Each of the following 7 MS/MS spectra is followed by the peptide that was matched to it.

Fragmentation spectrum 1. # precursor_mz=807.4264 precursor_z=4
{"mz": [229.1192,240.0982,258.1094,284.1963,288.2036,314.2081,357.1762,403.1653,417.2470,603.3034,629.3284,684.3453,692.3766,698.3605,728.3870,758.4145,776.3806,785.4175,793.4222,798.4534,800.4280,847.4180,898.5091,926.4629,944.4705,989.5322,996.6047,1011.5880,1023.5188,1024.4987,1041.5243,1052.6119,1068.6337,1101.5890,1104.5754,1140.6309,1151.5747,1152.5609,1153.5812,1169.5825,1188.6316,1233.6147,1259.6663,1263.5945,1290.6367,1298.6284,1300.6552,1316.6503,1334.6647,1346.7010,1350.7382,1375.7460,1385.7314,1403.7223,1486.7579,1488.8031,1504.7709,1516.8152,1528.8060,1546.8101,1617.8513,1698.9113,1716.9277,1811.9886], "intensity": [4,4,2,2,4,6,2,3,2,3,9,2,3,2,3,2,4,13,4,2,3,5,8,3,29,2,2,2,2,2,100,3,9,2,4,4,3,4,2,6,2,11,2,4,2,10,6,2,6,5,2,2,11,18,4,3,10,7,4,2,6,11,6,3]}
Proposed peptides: {"VLTPATTAHLPSLDELGLVEQPPATEEELR": "90%"}
Modifications: none; Elemental formula: C142H232N36O49; Order not shown by the fragments: V1-T3, P4-E15, L16-G17, L18-V19, T25-E27, L29-R30
Fragment assignments: int. LD at 229.1192, int. EQ-H2O at 240.0982, int. EQ at 258.1094, int. LGL at 284.1963, y2 at 288.2036, b3 at 314.2081, int. VEQ at 357.1762, y3 at 417.2470, y6 at 776.3806, y7 at 847.4180, y8-H2O at 926.4629, y8 at 944.4705, y9-H2O at 1023.5188, y9-NH3 at 1024.4987, y9 at 1041.5243, y10-H2O at 1151.5747, y10-NH3 at 1152.5609, y10 at 1169.5825, y11 at 1298.6284, b15-H2O at 1528.8060, b15 at 1546.8101, b17-H2O at 1698.9113, b17 at 1716.9277, b18-H2O at 1811.9886

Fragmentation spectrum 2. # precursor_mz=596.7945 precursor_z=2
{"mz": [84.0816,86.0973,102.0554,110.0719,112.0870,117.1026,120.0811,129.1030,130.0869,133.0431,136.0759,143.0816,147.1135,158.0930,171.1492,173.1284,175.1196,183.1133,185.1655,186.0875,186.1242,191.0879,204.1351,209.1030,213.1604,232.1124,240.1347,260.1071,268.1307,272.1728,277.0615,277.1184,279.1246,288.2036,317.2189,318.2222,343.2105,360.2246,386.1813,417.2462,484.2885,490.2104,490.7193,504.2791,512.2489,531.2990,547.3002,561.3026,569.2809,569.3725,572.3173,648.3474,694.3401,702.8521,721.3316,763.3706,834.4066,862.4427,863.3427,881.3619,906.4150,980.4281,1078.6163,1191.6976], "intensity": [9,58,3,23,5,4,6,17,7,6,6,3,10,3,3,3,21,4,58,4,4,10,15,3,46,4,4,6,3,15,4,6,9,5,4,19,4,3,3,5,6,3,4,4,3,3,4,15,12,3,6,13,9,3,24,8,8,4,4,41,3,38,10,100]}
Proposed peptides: {"IVVC(cam)C(cam)GSGGVGK": "99%"}
Modifications: carbamidomethylation on C4 and carbamidomethylation on C5; Elemental formula: C48H85N15O16S2; Order not shown by the fragments: I1-V2, G9-V10
Fragment assignments: imm. K-NH3 at 84.0816, imm. L/I at 86.0973, y1-H2O at 129.1030, y1-NH3 at 130.0869, imm. C(cam) at 133.0431, y1 at 147.1135, a2 at 185.1655, y2-H2O at 186.1242, y2 at 204.1351, b2 at 213.1604, int. VC(cam)-CO at 232.1124, int. VC(cam) at 260.1071, y4 at 360.2246, y5 at 417.2462, y10²⁺ at 490.7193, y6 at 504.2791, y7 at 561.3026, y8 at 721.3316, y9 at 881.3619, y10 at 980.4281

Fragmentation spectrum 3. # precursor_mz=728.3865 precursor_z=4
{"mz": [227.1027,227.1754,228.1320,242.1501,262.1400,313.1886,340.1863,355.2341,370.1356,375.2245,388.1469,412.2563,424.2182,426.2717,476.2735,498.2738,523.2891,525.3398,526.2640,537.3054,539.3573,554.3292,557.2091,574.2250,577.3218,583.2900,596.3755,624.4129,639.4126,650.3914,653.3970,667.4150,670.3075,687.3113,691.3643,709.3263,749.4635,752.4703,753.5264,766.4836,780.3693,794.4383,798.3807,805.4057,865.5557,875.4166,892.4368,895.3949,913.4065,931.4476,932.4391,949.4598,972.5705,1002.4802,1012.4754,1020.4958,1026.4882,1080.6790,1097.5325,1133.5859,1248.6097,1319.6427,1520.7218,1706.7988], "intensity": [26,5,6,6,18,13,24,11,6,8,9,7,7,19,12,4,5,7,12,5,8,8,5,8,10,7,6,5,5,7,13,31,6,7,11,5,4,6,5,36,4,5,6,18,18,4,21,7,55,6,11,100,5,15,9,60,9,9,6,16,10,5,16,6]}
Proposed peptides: {"ILQALGAVVPELWGGSADLAGSNNTTIDK": "99%"}
Modifications: none; Elemental formula: C128H208N34O43; Order not shown by the fragments: P10-L12, G14-S16, D28-K29
Fragment assignments: int. PE at 227.1027, b2 at 227.1754, int. LQ at 242.1501, y2 at 262.1400, int. LQA at 313.1886, int. PEL at 340.1863, b3 at 355.2341, y3 at 375.2245, b4 at 426.2717, y4 at 476.2735, int. PELW at 526.2640, b5 at 539.3573, y5 at 577.3218, int. PELWG at 583.2900, b6 at 596.3755, b7-NH3 at 650.3914, b7 at 667.4150, y6 at 691.3643, b8-NH3 at 749.4635, b8 at 766.4836, y7 at 805.4057, b9 at 865.5557, y8-NH3 at 875.4166, y8 at 892.4368, y9-H2O at 931.4476, y9-NH3 at 932.4391, y9 at 949.4598, y10-H2O at 1002.4802, y10 at 1020.4958, y11 at 1133.5859, y12 at 1248.6097, y13 at 1319.6427, y16 at 1520.7218, y17 at 1706.7988

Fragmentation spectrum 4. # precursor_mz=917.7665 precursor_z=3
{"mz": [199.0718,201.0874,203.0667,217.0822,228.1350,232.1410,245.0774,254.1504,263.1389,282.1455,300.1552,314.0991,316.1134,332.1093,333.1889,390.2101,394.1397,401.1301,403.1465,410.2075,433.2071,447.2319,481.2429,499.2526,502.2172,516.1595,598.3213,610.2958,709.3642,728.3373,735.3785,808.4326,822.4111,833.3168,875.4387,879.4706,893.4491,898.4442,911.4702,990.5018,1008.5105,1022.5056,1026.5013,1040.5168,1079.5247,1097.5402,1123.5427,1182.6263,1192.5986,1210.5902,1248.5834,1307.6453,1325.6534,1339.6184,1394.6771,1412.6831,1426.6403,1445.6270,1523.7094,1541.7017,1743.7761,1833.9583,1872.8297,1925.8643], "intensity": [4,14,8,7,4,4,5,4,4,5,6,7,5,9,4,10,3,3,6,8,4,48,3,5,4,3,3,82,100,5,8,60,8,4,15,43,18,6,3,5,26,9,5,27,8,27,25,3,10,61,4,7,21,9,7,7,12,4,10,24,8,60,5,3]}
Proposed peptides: {"EAVQAVHSAFGLDSESDEAVVYGGTGR": "99%"}
Modifications: none; Elemental formula: C117H179N33O44; Order not shown by the fragments: E1-A2, Q4-A5, L12-D13, E15-S16, G26-R27
Fragment assignments: int. SE-H2O at 199.0718, b2 at 201.0874, int. DS at 203.0667, int. SE at 217.0822, int. VQ at 228.1350, y2 at 232.1410, int. DE at 245.0774, int. VY at 263.1389, b3-H2O at 282.1455, b3 at 300.1552, int. DSE-H2O at 314.0991, int. DEA at 316.1134, int. DSE at 332.1093, y3 at 333.1889, y4 at 390.2101, int. SDEA at 403.1465, b4-H2O at 410.2075, int. FGLD at 433.2071, y5 at 447.2319, b5-H2O at 481.2429, b5 at 499.2526, b6 at 598.3213, y6 at 610.2958, y7 at 709.3642, b7 at 735.3785, y8 at 808.4326, b8 at 822.4111, b9-H2O at 875.4387, y9 at 879.4706, b9 at 893.4491, y10-H2O at 990.5018, y10 at 1008.5105, b10-H2O at 1022.5056, b10 at 1040.5168, b11-H2O at 1079.5247, b11 at 1097.5402, y11 at 1123.5427, b13-H2O at 1307.6453, b13 at 1325.6534, y13 at 1339.6184, b14-H2O at 1394.6771, b14 at 1412.6831, y14 at 1426.6403, b15-H2O at 1523.7094, b17 at 1743.7761, b18 at 1872.8297, b19-H2O at 1925.8643

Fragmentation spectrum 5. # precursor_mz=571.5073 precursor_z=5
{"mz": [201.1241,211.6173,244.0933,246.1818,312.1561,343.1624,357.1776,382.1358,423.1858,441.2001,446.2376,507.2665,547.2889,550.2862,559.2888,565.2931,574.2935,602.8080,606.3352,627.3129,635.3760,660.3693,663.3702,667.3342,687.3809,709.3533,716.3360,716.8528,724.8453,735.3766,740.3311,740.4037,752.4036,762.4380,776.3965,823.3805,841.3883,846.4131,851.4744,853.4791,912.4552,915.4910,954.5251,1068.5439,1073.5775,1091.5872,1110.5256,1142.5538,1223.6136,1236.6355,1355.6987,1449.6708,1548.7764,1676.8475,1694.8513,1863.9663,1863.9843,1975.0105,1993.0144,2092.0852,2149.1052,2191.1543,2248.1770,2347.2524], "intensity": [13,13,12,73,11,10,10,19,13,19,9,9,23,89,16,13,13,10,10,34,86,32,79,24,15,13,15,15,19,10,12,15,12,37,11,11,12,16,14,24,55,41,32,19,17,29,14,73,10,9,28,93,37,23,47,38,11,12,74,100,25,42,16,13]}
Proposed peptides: {"RAHGAGIVVEGGRPVGVVTEHDLTGVDR": "90%"}
Modifications: none; Elemental formula: C121H201N41O39; Order not shown by the fragments: R1-G4, A5-G6, G11-V18, T19-E20, H21-D22, G25-R28
Fragment assignments: b4²⁺ at 211.6173, int. EGG at 244.0933, int. VEGG at 343.1624, int. EHD at 382.1358, y4 at 446.2376, y5 at 547.2889, b6 at 550.2862, a7 at 635.3760, y6 at 660.3693, b7 at 663.3702, b8 at 762.4380, y8 at 912.4552, y10 at 1142.5538, y11-H2O at 1223.6136, y18 at 1863.9663, y19-H2O at 1975.0105, y19 at 1993.0144, y20 at 2092.0852, y21 at 2191.1543

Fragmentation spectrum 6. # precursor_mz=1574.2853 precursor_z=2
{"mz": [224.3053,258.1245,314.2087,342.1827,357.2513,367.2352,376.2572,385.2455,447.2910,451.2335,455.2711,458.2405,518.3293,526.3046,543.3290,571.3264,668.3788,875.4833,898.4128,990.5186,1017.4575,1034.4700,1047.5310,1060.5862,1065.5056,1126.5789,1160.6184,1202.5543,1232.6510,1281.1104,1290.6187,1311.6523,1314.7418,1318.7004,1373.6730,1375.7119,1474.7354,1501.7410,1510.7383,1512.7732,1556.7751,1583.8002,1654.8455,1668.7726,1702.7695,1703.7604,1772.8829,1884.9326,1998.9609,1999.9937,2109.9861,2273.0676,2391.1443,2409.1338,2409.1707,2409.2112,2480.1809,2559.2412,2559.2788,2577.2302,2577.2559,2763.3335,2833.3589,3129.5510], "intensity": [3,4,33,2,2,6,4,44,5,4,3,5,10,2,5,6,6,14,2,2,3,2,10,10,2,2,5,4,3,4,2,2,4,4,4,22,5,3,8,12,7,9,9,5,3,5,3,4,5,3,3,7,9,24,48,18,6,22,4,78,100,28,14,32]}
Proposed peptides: {"SIIAWPAPNAQNTEAAHGSALGDEEVAATKK": "99%"}
Modifications: none; Elemental formula: C136H215N39O47; Order not shown by the fragments: S1-I3, P8-Q11, T13-E14, S19-A20, E24-V26, T29-K31
Fragment assignments: int. AW at 258.1245, b3 at 314.2087, a4 at 357.2513, b4-H2O at 367.2352, y3 at 376.2572, b4 at 385.2455, y4 at 447.2910, int. PAPNA at 451.2335, y5 at 518.3293, a5 at 543.3290, b5 at 571.3264, b6 at 668.3788, y8 at 875.4833, y9 at 990.5186, y10 at 1047.5310, y11 at 1160.6184, y13 at 1318.7004, y27-NH3²⁺ at 1373.6730, y14 at 1375.7119, y15 at 1512.7732, y16 at 1583.8002, y17 at 1654.8455, b17 at 1772.8829, y19 at 1884.9326, y20 at 1998.9609, y21-NH3 at 2109.9861, b23 at 2273.0676, y24-H2O at 2391.1443, y24 at 2409.1707, y25 at 2480.1809, y26-H2O at 2559.2412, y26 at 2577.2559, y27 at 2763.3335

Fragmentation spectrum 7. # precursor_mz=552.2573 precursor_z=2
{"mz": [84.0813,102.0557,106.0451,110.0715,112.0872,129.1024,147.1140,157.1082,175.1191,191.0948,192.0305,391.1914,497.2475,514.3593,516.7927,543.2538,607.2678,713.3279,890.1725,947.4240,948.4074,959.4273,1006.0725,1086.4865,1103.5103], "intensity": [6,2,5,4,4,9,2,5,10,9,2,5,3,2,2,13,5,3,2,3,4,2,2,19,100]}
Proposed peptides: {"RPGADSESER": "90%"}
Modifications: none; Elemental formula: C42H70N16O19; Order not shown by the fragments: P2-D5, S6-E7, S8-E9
Fragment assignments: imm. E at 102.0557, imm. R-NH3 at 112.0872, y1-H2O at 157.1082, y1 at 175.1191, y3 at 391.1914, b5 at 497.2475, precursor-H2O²⁺ at 543.2538, y5 at 607.2678, b7 at 713.3279, y9 at 947.4240, precursor at 1103.5103

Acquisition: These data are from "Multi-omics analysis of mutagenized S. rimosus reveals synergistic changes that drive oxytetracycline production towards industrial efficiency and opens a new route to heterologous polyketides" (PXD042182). Organism of origin: Streptomyces rimosus subsp. rimosus. Enzymatic digestion was performed using trypsin. Instrument of acquisition: Q Exactive HF. Charge deconvolution was applied to those fragments whose charge was readable.